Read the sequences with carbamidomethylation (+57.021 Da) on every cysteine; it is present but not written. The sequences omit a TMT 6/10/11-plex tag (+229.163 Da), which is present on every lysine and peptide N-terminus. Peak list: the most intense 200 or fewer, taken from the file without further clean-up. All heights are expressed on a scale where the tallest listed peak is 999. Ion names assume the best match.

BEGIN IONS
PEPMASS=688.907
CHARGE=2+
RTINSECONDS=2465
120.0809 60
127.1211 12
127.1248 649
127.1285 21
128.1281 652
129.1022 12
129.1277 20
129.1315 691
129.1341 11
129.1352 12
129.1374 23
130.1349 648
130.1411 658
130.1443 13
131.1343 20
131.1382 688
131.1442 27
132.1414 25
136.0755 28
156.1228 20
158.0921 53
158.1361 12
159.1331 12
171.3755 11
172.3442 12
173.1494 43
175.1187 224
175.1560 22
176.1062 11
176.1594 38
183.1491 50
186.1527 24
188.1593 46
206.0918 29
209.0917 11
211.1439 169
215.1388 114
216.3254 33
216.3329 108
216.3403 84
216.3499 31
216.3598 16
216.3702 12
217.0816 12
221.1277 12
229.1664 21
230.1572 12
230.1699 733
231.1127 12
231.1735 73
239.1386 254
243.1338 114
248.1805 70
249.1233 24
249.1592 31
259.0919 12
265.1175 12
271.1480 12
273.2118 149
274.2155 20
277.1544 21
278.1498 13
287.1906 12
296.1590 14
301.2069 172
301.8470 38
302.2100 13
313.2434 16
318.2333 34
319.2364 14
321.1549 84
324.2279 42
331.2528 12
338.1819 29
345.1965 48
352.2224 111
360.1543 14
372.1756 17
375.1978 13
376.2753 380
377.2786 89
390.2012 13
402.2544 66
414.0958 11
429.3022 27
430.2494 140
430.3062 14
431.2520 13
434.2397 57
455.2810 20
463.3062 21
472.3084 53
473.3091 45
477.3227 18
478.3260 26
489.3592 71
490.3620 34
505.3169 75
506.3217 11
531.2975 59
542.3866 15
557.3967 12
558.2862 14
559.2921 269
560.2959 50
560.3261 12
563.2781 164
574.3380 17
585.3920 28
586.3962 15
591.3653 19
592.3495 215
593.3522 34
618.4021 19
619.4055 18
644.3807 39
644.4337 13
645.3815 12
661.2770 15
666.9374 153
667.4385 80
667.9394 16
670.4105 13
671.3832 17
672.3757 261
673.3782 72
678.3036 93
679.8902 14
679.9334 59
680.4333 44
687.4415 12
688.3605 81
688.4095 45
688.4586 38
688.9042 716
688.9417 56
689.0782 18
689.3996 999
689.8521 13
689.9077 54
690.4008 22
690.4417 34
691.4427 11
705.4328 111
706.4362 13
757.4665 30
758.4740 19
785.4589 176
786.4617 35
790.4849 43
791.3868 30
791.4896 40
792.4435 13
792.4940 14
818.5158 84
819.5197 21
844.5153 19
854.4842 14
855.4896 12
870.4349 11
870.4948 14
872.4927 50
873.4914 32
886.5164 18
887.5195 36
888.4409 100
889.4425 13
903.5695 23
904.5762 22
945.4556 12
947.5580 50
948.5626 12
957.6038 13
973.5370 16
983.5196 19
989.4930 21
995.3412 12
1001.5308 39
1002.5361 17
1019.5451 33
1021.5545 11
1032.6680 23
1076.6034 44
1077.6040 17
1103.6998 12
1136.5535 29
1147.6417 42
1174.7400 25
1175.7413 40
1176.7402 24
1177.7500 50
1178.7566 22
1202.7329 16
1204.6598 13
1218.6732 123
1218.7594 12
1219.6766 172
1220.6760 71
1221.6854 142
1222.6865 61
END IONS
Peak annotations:
reporter ion: 127.12
reporter ion: 127.12
reporter ion: 127.13
reporter ion: 128.13
reporter ion: 129.13
reporter ion: 129.13
reporter ion: 129.13
reporter ion: 129.14
reporter ion: 129.14
reporter ion: 130.13
reporter ion: 130.14
reporter ion: 130.14
reporter ion: 131.13
reporter ion: 131.14
reporter ion: 131.14
reporter ion isotope: 132.14
intact tag: 230.17
intact tag isotope: 231.17
y(1): 376.28
y(1) isotope: 377.28
a(2): 402.25
b(2): 430.25
b(2) isotope: 431.25
y(2): 477.32
a(3): 531.30
b(3): 559.29
b(3) isotope: 560.30
y(3)-18: 574.34
y(3): 592.35
y(3) isotope: 593.35
a(4): 644.38
a(4) isotope: 645.38
b(4): 672.38
b(4) isotope: 673.38
prec^2+: 688.90
prec^2+ isotope: 689.40
prec^2+ 2nd isotope: 689.91
y(4): 705.43
y(4) isotope: 706.44
a(5): 757.47
a(5) isotope: 758.47
b(5): 785.46
b(5) isotope: 786.46
y(5): 818.52
y(5) isotope: 819.52
y(6): 947.56
y(6) isotope: 948.56
a(7): 973.54
b(7)-18: 983.52
b(7): 1001.53
b(7) isotope: 1002.54
Proposed peptide: EAELIDTK, less likely or EALEIDTK, less likely or AELEIDTK, less likely
These differ by one swap of neighbours.

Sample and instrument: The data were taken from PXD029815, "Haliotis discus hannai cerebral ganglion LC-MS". Species sampled: Haliotis discus hannai. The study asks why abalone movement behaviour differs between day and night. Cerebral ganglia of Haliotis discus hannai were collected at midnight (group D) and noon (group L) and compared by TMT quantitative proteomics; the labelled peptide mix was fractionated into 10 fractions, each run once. Ganglia lysed in urea/SDS buffer, trypsin digested, desalted, TMT 10-plex labelled, high-pH C18 fractionated into 10 fractions; EASY-nLC 1200 with Q Exactive HF-X, positive DDA, top-40 HCD. Conditions of this sample: run type: fraction series; material: cerebral ganglion; time of day: 00:00 (group D) and 12:00 (group L) mixed in TMT set. The sample was digested using trypsin. For these spectra the fragmentation method was HCD.